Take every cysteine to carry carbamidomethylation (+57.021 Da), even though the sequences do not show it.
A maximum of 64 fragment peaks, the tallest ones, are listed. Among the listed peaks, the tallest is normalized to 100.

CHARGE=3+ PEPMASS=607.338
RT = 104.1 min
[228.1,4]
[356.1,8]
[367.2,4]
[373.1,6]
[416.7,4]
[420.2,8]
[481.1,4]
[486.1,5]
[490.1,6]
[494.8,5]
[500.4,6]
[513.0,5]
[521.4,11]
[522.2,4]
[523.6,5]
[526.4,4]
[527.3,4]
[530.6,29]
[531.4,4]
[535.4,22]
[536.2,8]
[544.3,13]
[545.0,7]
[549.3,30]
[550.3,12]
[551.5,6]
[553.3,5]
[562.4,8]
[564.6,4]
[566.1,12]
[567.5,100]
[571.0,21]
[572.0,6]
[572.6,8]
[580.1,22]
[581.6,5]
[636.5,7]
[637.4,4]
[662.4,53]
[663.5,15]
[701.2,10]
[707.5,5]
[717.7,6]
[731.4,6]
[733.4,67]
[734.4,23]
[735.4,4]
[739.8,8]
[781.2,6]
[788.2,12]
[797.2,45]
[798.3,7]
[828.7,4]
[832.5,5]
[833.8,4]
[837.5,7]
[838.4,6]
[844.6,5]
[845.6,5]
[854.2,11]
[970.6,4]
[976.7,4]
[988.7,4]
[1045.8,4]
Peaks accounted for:
b_2: 228.1
y_3: 420.2
b_4: 490.1
b_9++: 494.8
b_10-H2O++: 535.4
b_10++: 544.3
y_4: 549.3
y_4 isotope: 550.3
b_11-H2O++: 571.0
b_11++: 580.1
b_12++: 636.5
y_5: 662.4
y_5 isotope: 663.5
b_13++: 701.2
b_6: 731.4
y_6: 733.4
y_6 isotope: 734.4
b_14++: 781.2
y_14-H2O++: 788.2
y_14++: 797.2
y_7: 832.5
b_15++: 837.5
b_7: 844.6
y_15++: 854.2
b_9: 988.7
First choice: LNDFKLLGSVALECIK, very high, 99%
Modified residues: only the fixed ones; Theoretical neutral mass: 1818.9914 Da; Share of listed intensity explained: 56%; Bond coverage: 12 of 15; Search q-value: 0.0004

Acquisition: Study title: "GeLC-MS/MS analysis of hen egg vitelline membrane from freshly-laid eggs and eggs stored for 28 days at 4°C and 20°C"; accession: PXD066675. Origin (species): Gallus gallus. Conditions of this sample: strain: Lohmann Tradition laying hens; material: egg vitelline membrane; time: 0 days (freshly laid); treatment: none (freshly laid). The proteins had been digested by trypsin. Instrument of acquisition: LTQ Orbitrap Velos. Fragments were measured at unit resolution, so match them within 0.5 m/z.